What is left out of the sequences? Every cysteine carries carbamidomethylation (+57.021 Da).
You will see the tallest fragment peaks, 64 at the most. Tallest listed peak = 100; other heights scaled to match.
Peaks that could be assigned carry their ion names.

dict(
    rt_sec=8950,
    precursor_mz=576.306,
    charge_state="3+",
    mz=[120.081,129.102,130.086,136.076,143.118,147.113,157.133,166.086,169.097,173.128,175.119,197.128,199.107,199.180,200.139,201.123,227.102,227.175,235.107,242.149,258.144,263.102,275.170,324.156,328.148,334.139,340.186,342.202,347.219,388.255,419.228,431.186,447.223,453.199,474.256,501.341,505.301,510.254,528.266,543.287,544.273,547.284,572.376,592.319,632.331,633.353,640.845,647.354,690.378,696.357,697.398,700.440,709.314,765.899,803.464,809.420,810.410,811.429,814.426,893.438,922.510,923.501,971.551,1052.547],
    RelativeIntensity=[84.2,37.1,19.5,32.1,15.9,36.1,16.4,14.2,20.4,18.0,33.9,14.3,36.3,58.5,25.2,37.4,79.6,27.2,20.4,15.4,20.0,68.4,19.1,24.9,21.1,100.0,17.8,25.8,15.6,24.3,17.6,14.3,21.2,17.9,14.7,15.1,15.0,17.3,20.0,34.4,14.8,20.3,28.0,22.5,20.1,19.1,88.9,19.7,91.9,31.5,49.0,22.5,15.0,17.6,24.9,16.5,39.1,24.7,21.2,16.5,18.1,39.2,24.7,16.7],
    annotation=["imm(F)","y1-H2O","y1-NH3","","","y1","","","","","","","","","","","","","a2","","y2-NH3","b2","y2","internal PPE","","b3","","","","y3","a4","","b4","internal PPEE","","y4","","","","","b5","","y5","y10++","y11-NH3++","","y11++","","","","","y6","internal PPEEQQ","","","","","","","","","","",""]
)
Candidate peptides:
1. FDALPPEEQQALLQK, probability 99%
PTMs: none
Formula: C78H123N19O25
Monoisotopic mass: 1725.8938 Da

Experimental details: Cleavage enzyme: trypsin. Acquisition details: instrument Q Exactive, fragmentation HCD.